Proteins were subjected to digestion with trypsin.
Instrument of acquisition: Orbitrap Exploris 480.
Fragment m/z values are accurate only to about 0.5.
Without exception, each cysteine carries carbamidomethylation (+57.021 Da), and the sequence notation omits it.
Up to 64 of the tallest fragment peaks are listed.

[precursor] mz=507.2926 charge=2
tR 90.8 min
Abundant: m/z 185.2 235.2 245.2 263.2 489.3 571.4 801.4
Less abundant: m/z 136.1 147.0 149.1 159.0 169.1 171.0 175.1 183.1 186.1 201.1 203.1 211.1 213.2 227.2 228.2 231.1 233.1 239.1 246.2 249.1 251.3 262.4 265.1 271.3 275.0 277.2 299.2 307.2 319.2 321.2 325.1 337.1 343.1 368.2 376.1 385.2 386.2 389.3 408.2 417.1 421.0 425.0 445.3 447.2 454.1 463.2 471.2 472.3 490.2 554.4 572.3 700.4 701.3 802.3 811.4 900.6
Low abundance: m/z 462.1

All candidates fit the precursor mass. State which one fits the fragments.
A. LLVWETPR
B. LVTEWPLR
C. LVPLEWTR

LVTEWPLR, listed as B. Count the b and y ions that match: 4 for A, 7 for B and 5 for C.

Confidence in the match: secure, 99%
Assignments:
mz,ion
159.0,imm. W
175.1,y1+
185.2,a2+
213.2,b2+
271.3,y2-NH3+
368.2,y3-NH3+
385.2,y3+
386.2,y3+ isotope
554.4,y4-NH3+
571.4,y4+
572.3,y4+ isotope
700.4,y5+
701.3,y5+ isotope
801.4,y6+
802.3,y6+ isotope
900.6,y7+